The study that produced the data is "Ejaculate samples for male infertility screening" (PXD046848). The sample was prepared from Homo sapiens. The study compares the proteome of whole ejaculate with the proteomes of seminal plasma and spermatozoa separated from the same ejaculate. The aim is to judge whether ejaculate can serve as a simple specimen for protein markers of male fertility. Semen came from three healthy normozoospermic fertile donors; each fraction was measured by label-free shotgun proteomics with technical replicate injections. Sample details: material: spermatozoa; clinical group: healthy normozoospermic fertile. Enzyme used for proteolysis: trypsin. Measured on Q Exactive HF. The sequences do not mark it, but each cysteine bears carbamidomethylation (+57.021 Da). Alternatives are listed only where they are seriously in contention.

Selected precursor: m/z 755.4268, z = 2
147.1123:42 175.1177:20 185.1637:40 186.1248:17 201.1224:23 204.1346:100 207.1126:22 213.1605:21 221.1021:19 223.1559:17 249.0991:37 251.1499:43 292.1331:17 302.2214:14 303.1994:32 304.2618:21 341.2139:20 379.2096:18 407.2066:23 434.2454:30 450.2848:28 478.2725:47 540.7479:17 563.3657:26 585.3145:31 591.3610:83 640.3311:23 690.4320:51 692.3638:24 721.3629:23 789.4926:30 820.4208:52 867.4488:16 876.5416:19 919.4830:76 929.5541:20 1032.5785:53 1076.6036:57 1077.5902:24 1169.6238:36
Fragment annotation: 147.11 [y1] | 204.13 [y2] | 303.20 [y3] | 434.25 [y4] | 721.36 [y7] | 820.42 [y8] | 919.48 [y9] | 1032.58 [y10] | 1169.62 [y11] | 585.31 [y11++] | 213.16 [b2] | 341.21 [b3] | 478.27 [b4] | 591.36 [b5] | 690.43 [b6] | 789.49 [b7] | 876.54 [b8] | 1076.60 [b10] | 186.12 [y2-H2O] | 929.55 [b9-H2O] | 185.16 [a2] | 563.37 [a5] | 223.16 [HL-CO internal] | 251.15 [HL internal] | 379.21 [LQH internal]
Candidate peptides:
1. VLQHLVVSAEMVGK [near certain, 99%]
Mods: none | Monoisotopic mass: 1508.8385 Da | Precursor mass error: +0.4 ppm | Intensity explained: 75% | Bond coverage: 11 of 13 | Protein's organism: Homo sapiens | Order not shown by the fragments: V1-L2, A9-E10